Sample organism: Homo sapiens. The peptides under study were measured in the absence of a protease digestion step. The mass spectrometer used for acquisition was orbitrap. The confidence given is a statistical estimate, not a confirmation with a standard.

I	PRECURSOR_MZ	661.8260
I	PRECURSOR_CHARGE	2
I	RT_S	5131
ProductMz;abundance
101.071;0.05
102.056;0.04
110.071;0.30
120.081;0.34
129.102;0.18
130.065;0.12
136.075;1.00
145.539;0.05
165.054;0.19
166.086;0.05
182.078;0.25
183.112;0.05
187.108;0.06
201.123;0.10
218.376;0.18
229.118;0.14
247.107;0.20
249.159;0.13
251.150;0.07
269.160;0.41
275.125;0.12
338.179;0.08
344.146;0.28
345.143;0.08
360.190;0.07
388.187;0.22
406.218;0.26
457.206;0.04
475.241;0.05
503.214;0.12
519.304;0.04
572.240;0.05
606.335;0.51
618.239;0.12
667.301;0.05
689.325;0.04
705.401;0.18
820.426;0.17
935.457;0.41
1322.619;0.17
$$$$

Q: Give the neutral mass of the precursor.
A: 1321.637 Da = 2 × (m/z − 1.00728).

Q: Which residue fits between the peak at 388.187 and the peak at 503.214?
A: A difference of 115.027 is observed; it matches aspartate (D), residue mass 115.027.

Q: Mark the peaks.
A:
Q immonium: 101.071
H immonium: 110.071
Y immonium: 136.075
SL-H2O internal: 183.112
VS internal: 187.108
SL internal: 201.123
LD internal: 229.118
a2: 247.107
y2-H2O: 251.150
y2: 269.160
HH internal: 275.125
SLH internal: 338.179
LDD internal: 344.146
a3: 360.190
b3: 388.187
y3: 406.218
SLHH internal: 475.241
b4: 503.214
y4: 519.304
y5: 606.335
b5: 618.239
y6: 705.401
y7: 820.426
y8: 935.457

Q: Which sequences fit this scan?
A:
1) [-17.0265]-QYLDDVSLHHL | 0.99

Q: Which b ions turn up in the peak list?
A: b3, b4 and b5.